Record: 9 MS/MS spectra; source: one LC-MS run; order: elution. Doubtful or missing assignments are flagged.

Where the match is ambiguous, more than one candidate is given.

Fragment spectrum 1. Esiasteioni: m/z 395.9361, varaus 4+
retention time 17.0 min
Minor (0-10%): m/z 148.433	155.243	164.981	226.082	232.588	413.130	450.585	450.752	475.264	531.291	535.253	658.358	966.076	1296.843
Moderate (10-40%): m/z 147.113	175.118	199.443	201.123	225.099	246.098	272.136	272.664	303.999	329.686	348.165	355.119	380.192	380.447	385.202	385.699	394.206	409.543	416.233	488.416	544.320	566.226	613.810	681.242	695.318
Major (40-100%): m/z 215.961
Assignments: {"147.11": "y1", "544.32": "y5", "272.66": "y5^2", "658.36": "y6", "329.69": "y6^2", "394.21": "y7^2", "450.75": "y8^2", "613.81": "y11^2", "409.54": "y11^3", "355.12": "b3", "681.24": "b6", "385.20": "y7-18^2"}
Peptide: GC(+57.02)HPNDIENPRGSK
Confidence: 0.90
Monoisotopic mass: 1579.7161 Da
Share of listed intensity explained: 33%
Bond coverage: 6 of 13
Organism: Bos taurus

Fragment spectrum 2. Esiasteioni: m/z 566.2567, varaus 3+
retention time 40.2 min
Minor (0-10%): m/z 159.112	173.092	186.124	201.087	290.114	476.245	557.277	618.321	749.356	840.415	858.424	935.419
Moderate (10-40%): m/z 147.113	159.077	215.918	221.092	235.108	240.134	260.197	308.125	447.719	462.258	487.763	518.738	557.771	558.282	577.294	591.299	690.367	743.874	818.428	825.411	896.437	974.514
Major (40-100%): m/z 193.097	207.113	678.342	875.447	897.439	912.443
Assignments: {"147.11": "y1", "618.32": "y5", "749.36": "y6", "935.42": "y8", "518.74": "y9^2", "201.09": "b2", "173.09": "a2"}
Peptide: EAAEM(+15.99)LTADMDAERK
Confidence: 0.90
Monoisotopic mass: 1695.7444 Da
Share of listed intensity explained: 7%
Bond coverage: 6 of 14
Organism: Bos taurus
Probably mixed in: ASVGQVESDLK (2+, m/z 566.80): b2 159.08, y2 260.20, y4 462.26, y5 591.30, y6 690.37, y7 818.43, y8 875.45, y9 974.51

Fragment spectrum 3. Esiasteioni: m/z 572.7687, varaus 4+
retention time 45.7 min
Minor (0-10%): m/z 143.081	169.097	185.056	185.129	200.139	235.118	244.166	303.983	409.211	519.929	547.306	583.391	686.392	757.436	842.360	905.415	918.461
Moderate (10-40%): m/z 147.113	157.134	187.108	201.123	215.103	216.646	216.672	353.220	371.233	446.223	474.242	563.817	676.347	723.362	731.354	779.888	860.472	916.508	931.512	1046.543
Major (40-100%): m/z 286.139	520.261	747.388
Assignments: {"147.11": "y1", "244.17": "y2", "842.36": "y6"}
Peptide: VPYYINHQTQTTC(+57.02)WDHPK
Confidence: 0.55
Runners-up: something unlisted [0.45]
Probably mixed in: VDAIAETDLAK (2+, m/z 573.31): b2 215.10, b3 286.14, y5 547.31, y6 676.35, y7 747.39, y8 860.47, y9 931.51, y10 1046.54

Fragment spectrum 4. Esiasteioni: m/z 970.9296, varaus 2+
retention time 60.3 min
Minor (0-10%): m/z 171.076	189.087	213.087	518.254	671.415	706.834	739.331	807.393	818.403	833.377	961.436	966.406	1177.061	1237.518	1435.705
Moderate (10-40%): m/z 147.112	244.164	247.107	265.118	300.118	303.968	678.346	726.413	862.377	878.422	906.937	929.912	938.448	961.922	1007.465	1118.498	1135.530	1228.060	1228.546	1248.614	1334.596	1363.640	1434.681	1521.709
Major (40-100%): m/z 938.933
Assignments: {"147.11": "y1", "518.25": "y4", "833.38": "y6", "862.38": "b7", "1237.52": "b10", "938.93": "precursor-64^2", "961.92": "precursor-18^2"}
Peptide: TFTDHM(+15.99)LM(+15.99)VEWNQEK
Confidence: 0.90
Monoisotopic mass: 1939.8444 Da
Share of listed intensity explained: 28%
Bond coverage: 5 of 14
Organism: Bos taurus
Probably mixed in: STETSADLQEAESAEMLK (2+, m/z 970.44): b2 189.09, y6 678.35, y7 807.39, y8 878.42, y9 1007.47, y10 1135.53, y11 1248.61, y12 1363.64, y13 1434.68, y14 1521.71

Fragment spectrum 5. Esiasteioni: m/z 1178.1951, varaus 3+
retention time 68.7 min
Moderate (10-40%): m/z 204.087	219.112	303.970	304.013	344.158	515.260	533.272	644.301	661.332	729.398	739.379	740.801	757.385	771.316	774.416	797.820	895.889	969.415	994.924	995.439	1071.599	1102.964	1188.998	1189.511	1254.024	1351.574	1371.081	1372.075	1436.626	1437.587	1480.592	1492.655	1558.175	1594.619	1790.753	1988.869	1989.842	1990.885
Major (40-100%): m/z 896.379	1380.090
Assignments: none made
Peptide: none found

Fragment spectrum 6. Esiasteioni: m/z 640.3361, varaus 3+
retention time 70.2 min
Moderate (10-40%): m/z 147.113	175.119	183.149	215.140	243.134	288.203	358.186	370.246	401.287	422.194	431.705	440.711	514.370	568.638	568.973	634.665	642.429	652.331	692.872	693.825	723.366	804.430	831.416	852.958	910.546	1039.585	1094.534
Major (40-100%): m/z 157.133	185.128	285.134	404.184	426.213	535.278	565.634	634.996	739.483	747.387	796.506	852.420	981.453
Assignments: {"175.12": "y1", "288.20": "y2", "401.29": "y3", "514.37": "y4", "642.43": "y5", "739.48": "y6", "370.25": "y6^2", "796.51": "y7", "910.55": "y8", "1039.59": "y9", "692.87": "y12^2", "285.13": "b2", "422.19": "b3", "535.28": "b4", "440.71": "b7^2", "404.18": "b3-18", "358.19": "b6-18^2", "431.71": "b7-18^2", "634.67": "precursor-17^3"}
Peptide: HFHIPTM(+15.99)ENGPQLILR
Confidence: 0.99
Monoisotopic mass: 1917.9883 Da
Share of listed intensity explained: 46%
Bond coverage: 12 of 15
Organism: Bos taurus
Probably mixed in: ALLEEAYDNLK (2+, m/z 639.83): y1 147.11, b2 185.13, y5 652.33, y6 723.37, y8 981.45, y9 1094.53

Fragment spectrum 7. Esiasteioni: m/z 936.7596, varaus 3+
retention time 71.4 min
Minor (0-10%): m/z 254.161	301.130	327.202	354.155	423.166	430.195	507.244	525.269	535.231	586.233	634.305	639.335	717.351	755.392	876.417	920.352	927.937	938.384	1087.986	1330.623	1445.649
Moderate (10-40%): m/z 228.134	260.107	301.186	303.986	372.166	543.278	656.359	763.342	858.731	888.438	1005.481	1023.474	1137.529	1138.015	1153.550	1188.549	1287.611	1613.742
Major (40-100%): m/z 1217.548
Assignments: {"301.19": "y3", "755.39": "y7", "1005.48": "y9", "1023.47": "y17^2", "1087.99": "y18^2", "1137.53": "y19^2", "858.73": "y21^3", "372.17": "b3", "535.23": "b4", "634.31": "b5", "763.34": "b6", "354.16": "b3-18"}
Peptide: AYHYVEWRPMDEPESYPDEIGPK
Confidence: 0.90
Monoisotopic mass: 2807.2537 Da
Share of listed intensity explained: 31%
Bond coverage: 8 of 22
Organism: Bos taurus

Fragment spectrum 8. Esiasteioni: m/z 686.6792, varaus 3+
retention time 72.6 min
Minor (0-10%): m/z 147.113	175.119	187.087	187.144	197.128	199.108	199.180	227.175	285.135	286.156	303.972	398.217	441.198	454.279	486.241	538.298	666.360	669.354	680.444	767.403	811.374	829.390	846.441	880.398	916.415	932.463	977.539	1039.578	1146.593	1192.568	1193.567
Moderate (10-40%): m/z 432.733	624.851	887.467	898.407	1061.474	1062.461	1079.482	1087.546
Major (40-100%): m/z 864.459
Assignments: none made
Peptide: unknown

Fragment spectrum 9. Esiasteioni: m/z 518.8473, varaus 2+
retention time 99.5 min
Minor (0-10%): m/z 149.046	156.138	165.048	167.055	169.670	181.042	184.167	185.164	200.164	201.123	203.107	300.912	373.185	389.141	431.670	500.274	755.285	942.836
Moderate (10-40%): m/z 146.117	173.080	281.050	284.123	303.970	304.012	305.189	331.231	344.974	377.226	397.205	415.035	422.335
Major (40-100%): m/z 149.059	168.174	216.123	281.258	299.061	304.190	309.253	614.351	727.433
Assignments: none made
Peptide: no confident match

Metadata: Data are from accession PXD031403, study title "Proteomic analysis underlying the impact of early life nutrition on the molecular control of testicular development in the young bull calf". This sample is of Bos taurus origin. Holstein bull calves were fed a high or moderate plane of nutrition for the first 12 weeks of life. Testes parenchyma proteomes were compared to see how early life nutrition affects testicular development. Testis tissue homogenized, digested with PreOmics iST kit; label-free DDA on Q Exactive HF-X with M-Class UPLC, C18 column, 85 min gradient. Conditions of this sample: material: testes parenchyma. Proteins were cut into peptides with trypsin. Fragmentation was carried out by HCD.